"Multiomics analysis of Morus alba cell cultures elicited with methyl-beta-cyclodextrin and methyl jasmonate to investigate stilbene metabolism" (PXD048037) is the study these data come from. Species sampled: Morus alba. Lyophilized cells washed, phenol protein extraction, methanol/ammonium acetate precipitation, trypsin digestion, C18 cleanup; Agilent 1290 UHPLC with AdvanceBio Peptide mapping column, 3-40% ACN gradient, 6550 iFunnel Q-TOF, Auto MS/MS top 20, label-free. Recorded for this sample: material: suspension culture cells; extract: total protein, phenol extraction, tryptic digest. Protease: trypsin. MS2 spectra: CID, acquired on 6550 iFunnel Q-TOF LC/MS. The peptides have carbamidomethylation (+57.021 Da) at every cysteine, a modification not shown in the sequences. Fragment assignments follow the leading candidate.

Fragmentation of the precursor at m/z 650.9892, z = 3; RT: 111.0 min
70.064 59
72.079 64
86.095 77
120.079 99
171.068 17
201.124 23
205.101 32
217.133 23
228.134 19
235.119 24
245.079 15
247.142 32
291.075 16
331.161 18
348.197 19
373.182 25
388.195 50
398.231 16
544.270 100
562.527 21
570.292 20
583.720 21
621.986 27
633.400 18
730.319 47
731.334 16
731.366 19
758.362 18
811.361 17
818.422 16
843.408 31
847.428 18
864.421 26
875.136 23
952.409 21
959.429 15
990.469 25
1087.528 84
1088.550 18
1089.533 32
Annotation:
y4	570.29
y5 +C	730.32
y6 +I	843.41
y7 +F	990.47
y8 +P	1087.53
y8²⁺	544.27
b2 +VF	247.14
b3 +T	348.20
b8	864.42
internal-LS	201.12
internal-NL	228.13
Imm-P	70.06
Imm-V	72.08
Imm-L/I	86.10
Imm-F	120.08
Hits:
- VFTMNLSAPFICEFFK, probability 90%
Mods: only the fixed ones | Chemical formula: C93H135N19O23S2 | Explained intensity: 58% | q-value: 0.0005 | From protein: Adenosine kinase (L484_013051, W9SI26) | Protein positions: 188-203 | Precursor neutral mass: 1949.946 Da | Order taken from the database: V1-F2, M4-A8, E13-K16